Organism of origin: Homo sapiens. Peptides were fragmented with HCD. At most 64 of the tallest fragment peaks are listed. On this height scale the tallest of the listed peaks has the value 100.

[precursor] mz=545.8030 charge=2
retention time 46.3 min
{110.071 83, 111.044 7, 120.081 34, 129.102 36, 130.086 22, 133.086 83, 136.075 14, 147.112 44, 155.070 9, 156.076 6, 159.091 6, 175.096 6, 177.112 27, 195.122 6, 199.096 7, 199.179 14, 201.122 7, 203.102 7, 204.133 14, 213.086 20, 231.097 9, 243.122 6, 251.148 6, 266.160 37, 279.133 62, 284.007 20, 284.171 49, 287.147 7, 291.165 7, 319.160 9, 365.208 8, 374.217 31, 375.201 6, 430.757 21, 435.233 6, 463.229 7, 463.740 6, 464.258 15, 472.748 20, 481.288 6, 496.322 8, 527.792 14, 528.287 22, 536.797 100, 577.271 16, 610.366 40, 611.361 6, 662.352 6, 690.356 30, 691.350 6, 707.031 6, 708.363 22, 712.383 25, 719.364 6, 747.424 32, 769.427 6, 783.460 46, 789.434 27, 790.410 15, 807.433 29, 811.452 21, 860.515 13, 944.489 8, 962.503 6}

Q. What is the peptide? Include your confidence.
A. ETLHNLVHK, 0.99

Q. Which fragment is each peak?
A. {"precursor-H2O 2+": 536.797, "immonium H": 110.071, "y2": 284.171, "y1": 147.112, "y5": 610.366, "y2-H2O": 266.160, "y1-H2O": 129.102, "y6": 747.424, "y6 2+": 374.217, "b6-H2O": 690.356, "b7": 807.433, "b6": 708.363, "y1-NH3": 130.086, "y7 2+": 430.757, "b8 2+": 472.748, "b2-H2O": 213.086, "b5-H2O": 577.271, "HNLV internal": 464.258, "b7-NH3": 790.410, "y7": 860.515, "b2": 231.097, "y4": 496.322, "b8": 944.489, "a2": 203.102, "b4-H2O": 463.229, "b8-H2O 2+": 463.740, "LH internal": 251.148}

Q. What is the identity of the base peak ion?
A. You are looking at precursor-H2O 2+ at m/z 536.797, which corresponds to the whole peptide after loss of water.

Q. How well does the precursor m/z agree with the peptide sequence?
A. Error in ppm: -1.5 (calculated m/z 545.8038).